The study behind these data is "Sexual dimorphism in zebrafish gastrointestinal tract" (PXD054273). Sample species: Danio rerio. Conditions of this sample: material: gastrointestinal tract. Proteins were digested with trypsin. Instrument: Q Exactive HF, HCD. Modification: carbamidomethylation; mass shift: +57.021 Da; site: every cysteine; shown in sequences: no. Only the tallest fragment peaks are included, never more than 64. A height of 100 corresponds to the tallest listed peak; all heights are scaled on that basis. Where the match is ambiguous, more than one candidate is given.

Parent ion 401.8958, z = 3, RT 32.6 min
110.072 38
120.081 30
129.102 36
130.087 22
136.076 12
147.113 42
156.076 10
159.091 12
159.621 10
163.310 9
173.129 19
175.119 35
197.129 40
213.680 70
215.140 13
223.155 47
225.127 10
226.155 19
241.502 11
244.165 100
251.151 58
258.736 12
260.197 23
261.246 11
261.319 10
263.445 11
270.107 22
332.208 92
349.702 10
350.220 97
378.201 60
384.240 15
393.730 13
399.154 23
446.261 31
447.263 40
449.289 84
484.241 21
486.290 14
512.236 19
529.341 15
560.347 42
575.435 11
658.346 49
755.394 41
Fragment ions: y1+ 147.113; y2+ 244.165; y4+ 486.290; y6+ 658.346; y7+ 755.394; y7++ 378.201; b2+ 251.151; b3+ 350.220; b4+ 449.289; y1-H2O+ 129.102; y1-NH3+ 130.087; y2-H2O+ 226.155; b3-H2O+ 332.208; a2+ 223.155; int. VP 197.129; int. PGD 270.107; int. PGDE 399.154; int. PGDEL 512.236; imm H 110.072
Best match: HIVVPGDELPK, 0.99
PTMs: none
Molecular formula: C55H90N14O16
Monoisotopic mass: 1202.6659 Da
Mass error: -0.3 ppm
Matched intensity: 64%
Cleavages seen: 7 of 10
From protein: Proteasome subunit beta (psmb12, Q9PUS6)
Species: Danio rerio
Order taken from the database: H1-I2, G6-D7, E8-L9